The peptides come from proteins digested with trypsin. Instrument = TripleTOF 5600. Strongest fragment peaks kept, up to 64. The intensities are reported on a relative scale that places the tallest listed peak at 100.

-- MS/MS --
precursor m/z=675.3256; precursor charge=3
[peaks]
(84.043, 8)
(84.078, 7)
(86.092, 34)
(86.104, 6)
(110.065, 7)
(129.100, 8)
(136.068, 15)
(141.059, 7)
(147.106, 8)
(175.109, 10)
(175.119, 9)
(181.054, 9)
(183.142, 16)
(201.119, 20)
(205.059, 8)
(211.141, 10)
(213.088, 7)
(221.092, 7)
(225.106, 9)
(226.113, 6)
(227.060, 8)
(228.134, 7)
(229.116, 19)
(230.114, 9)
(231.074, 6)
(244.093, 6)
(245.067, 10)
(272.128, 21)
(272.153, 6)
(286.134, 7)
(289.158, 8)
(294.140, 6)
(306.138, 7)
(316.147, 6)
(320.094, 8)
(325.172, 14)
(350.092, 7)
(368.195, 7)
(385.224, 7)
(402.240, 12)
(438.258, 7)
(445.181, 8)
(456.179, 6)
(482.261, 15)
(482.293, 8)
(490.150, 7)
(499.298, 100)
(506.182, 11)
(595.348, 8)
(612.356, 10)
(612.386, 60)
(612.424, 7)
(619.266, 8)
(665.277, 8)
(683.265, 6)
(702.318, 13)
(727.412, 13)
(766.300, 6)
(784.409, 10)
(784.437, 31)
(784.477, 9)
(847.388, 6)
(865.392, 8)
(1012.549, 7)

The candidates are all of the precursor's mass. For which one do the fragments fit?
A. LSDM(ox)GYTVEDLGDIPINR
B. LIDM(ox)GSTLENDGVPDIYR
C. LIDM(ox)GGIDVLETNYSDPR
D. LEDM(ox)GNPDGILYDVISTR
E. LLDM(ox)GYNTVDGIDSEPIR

Selected: A, LSDM(ox)GYTVEDLGDIPINR. Matches (b and y ions) = 11 for A, 1 for B, 1 for C, 1 for D and 1 for E.

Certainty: confident
Annotated peaks: 175.12 [y(1)], 201.12 [b(2)], 221.09 [internal-GY], 228.13 [internal-IN], 229.12 [internal-VE], 289.16 [y(2)], 316.15 [b(3)], 385.22 [y(3)-NH3], 402.24 [y(3)], 445.18 [b(4)-H2O], 499.30 [y(4)], 595.35 [y(5)-NH3], 612.39 [y(5)], 683.27 [b(6)], 727.41 [y(6)], 766.30 [b(7)-H2O], 784.44 [y(7)], 865.39 [b(8)-H2O], 1012.55 [y(9)]